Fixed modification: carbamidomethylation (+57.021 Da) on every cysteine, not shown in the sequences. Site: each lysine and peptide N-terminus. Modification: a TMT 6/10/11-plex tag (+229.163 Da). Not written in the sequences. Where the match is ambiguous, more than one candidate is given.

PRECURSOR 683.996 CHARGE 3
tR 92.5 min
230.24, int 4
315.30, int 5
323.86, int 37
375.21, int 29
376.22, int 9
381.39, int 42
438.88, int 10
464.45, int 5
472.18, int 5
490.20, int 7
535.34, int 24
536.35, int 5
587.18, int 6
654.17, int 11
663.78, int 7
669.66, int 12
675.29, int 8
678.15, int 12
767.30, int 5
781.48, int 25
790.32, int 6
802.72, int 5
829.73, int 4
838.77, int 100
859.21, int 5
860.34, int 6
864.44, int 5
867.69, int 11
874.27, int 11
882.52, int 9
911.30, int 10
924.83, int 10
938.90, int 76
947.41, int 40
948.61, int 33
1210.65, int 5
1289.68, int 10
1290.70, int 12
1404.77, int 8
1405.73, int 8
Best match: SFAFVTYEDDRDAER
Chance of being right: 0.99
Mods: only the fixed ones | Cleavages seen: 12 of 14 | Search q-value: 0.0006 | From protein: Cyclin fold protein (PAPYR_2924, A0ABQ8URJ7) | Residues: 416-430 | Order taken from the database: F4-V5, Y7-E8
Peak identities:
230.24, int 4 none
315.30, int 5 none
323.86, int 37 y5^2
375.21, int 29 y3
376.22, int 9 y3 13C
381.39, int 42 y6^2
438.88, int 10 y7^2
464.45, int 5 b2
472.18, int 5 y4-H2O
490.20, int 7 y4
535.34, int 24 b3
536.35, int 5 b3 13C
587.18, int 6 none
654.17, int 11 none
663.78, int 7 none
669.66, int 12 none
675.29, int 8 none
678.15, int 12 precursor-H2O^3
767.30, int 5 none
781.48, int 25 b5
790.32, int 6 none
802.72, int 5 none
829.73, int 4 none
838.77, int 100 b12^2
859.21, int 5 none
860.34, int 6 none
864.44, int 5 b6-H2O
867.69, int 11 y14^2
874.27, int 11 b13^2
882.52, int 9 b6
911.30, int 10 none
924.83, int 10 none
938.90, int 76 b14^2
947.41, int 40 none
948.61, int 33 none
1210.65, int 5 none
1289.68, int 10 b9
1290.70, int 12 none
1404.77, int 8 b10
1405.73, int 8 b10 13C

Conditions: The sample originates from Paratrimastix pyriformis. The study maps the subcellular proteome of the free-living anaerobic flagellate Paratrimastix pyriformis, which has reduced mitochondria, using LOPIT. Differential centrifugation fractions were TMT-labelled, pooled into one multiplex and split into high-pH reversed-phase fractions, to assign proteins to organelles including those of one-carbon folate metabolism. Protein digestion was performed with trypsin. The instrument was Orbitrap Fusion, and the fragmentation method was CID. Fragments were measured at unit resolution, so match them within 0.5 m/z.